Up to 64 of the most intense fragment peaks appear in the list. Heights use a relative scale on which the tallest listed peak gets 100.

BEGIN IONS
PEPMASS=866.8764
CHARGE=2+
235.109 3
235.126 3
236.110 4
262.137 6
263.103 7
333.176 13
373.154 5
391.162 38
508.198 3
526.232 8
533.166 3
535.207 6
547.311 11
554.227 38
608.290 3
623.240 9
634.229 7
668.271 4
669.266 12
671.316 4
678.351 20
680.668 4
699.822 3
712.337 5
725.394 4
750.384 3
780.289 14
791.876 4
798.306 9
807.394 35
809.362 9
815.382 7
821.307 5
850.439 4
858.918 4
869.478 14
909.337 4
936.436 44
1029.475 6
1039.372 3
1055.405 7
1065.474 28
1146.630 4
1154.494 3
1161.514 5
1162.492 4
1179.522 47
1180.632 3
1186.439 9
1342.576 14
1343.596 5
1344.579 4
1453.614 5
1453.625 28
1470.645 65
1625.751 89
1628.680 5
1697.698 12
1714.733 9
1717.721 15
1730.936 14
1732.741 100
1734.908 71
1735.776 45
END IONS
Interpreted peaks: 262.14 -> y2 +DK, 333.18 -> y3 +A, 547.31 -> y4 +K(+86.04), 678.35 -> y5 +M, 807.39 -> y6 +E, 936.44 -> y7 +E, 1065.47 -> y8 +E, 1179.52 -> y9 +N, 1342.58 -> y10 +Y, 1470.65 -> y11 +Q, 809.36 -> y12²⁺ +F, 263.10 -> b2 +DF, 391.16 -> b3 +Q, 554.23 -> b4 +Y, 668.27 -> b5 +N, 1055.41 -> b8 +EEE, 1186.44 -> b9 +M, 1161.51 -> y9-H2O, 1162.49 -> y9-NH3, 373.15 -> b3-H2O, 780.29 -> b6-NH3, 909.34 -> b7-NH3, 1453.61 -> b11-H2O, 235.11 -> a2, 526.23 -> a4, 1732.74 -> parent
Candidate: DFQYNEEEMK(+86.04)ADK (90%)
Mods: hydroxyisobutyrylation on K10
Elemental formula: C74H109N17O29S
Error: +4.9 ppm
Bonds covered: 11 of 12
From protein: V-type proton ATPase subunit C 1 (Atp6v1c1, Q9Z1G3)
Position in protein: 250-262
Taxon: Mus musculus
Residues whose order the peaks leave open: D12-K13

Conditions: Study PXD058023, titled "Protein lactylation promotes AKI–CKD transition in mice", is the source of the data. The sample analysed here came from Mus musculus. The proteins were cleaved with trypsin. MS instrument: timsTOF Pro. Peaks come from MaxQuant's processed lists, in which most multiply charged fragments are given as 1+.